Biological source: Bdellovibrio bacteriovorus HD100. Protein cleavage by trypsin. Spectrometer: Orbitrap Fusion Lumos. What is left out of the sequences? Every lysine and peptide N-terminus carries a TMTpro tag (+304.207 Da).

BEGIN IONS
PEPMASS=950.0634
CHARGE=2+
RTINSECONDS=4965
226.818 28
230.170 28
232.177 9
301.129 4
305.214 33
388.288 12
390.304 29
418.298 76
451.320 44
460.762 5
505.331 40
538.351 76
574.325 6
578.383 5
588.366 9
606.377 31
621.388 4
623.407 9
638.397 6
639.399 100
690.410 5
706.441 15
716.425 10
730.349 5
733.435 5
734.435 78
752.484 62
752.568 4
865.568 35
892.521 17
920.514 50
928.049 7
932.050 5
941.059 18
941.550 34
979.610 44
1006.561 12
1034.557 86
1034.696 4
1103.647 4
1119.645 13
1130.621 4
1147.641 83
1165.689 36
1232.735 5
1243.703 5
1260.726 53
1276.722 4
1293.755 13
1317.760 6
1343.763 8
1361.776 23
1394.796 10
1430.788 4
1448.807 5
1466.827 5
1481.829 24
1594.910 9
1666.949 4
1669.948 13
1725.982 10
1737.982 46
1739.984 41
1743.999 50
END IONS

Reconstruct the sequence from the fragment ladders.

Precursor at m/z 950.0634 and 2+, hence neutral mass 1898.112 Da.

The y ladder begins at 19.018 (water plus a proton) and is read from the C-terminus:
y1 451.320: +432.302 = K(+304.21)
y2 538.351: +87.031 = S
y3 639.399: +101.048 = T
y4 752.484: +113.085 = L/I
y5 865.568: +113.084 = L/I
y6 979.610: +114.042 = N
y7 1165.689: +186.079 = W
y8 1293.755: +128.066 = Q
y9 1394.796: +101.041 = T
y10 1481.829: +87.033 = S
Between the last y ion and the whole peptide (MH+): 417.29 = L/I with the terminal +304.21

b ladder, read from the N-terminal end, beginning with a proton (1.007):
b1 418.298: +417.291 = L/I with the terminal +304.21
b2 505.331: +87.033 = S
b3 606.377: +101.046 = T
b4 734.435: +128.058 = Q
b5 920.514: +186.079 = W
b6 1034.557: +114.043 = N
b7 1147.641: +113.084 = L/I
b8 1260.726: +113.085 = L/I
b9 1361.776: +101.050 = T
b10 1448.807: +87.031 = S
MH+ minus water minus the last b ion: 432.30 = K(+304.21)

This spectrum was matched to LSTQWNLLTSK, which has a computed mass of 1898.112 Da. Telling L from I takes more than these masses.

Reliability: near certain, 99%
Matched peaks:
int(WN) 301.129
intact tag 305.214
a1 390.304
b1 418.298
y1 451.320
b2 505.331
y2 538.351
a3 578.383
b3-H2O 588.366
b3 606.377
y3-H2O 621.388
y3 639.399
a4 706.441
b4-H2O 716.425
b4 734.435
y4 752.484
y5 865.568
a5 892.521
b5 920.514
p-H2O++ 941.059
p-NH3++ 941.550
y6 979.610
a6 1006.561
b6 1034.557
a7 1119.645
b7-NH3 1130.621
b7 1147.641
y7 1165.689
a8 1232.735
b8-NH3 1243.703
b8 1260.726
y8-NH3 1276.722
y8 1293.755
b9-H2O 1343.763
b9 1361.776
y9 1394.796
b10-H2O 1430.788
b10 1448.807
y10 1481.829